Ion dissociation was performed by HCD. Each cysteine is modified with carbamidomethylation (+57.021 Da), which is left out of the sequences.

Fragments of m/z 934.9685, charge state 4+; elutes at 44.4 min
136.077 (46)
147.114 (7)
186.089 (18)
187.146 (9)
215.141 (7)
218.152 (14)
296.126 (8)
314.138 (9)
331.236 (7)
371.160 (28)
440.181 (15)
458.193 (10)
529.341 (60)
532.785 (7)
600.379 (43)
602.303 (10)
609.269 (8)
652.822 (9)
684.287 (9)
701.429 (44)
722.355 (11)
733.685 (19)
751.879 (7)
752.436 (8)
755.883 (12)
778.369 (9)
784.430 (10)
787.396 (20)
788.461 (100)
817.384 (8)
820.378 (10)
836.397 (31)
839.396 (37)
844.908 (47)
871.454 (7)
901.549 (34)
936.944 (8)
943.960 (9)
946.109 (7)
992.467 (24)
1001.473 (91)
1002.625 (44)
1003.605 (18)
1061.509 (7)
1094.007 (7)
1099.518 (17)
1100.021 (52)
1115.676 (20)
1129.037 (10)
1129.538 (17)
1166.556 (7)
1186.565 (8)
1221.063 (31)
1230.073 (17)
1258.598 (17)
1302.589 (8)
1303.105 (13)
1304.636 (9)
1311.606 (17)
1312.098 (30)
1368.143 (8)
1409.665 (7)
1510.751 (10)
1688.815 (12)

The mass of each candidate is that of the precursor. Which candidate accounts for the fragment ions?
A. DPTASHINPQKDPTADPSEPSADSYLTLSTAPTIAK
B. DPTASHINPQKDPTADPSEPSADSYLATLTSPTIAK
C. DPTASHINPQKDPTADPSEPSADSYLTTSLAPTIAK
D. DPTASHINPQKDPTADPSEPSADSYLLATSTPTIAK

Answer: A

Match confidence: secure, 99%
Annotation: y1 (147.114), y2 (218.152), y3 (331.236), y5 (529.341), y6 (600.379), y7 (701.429), y8 (788.461), y9 (901.549), y11 (1115.676), b3 (314.138), b6 (609.269), b7 (722.355), b8 (836.397), b10 (1061.509), b12 (1304.636), b12++ (652.822), b14++ (751.879), b15++ (787.396), b16 (1688.815), b16++ (844.908), b18++ (936.944), b19++ (1001.473), b22++ (1129.037), b23++ (1186.565), b24++ (1230.073), b24+++ (820.378), b25++ (1311.606), b26++ (1368.143), b27+++ (946.109), b3-H2O (296.126), b19-H2O++ (992.467), b24-H2O++ (1221.063), b25-H2O++ (1302.589), b27-H2O++ (1409.665), LT-CO internal (187.146), LT internal (215.141), ADPS internal (371.160), PSADS internal (458.193), imm Y (136.077), b22++ isotope (1129.538), b25++ isotope (1312.098)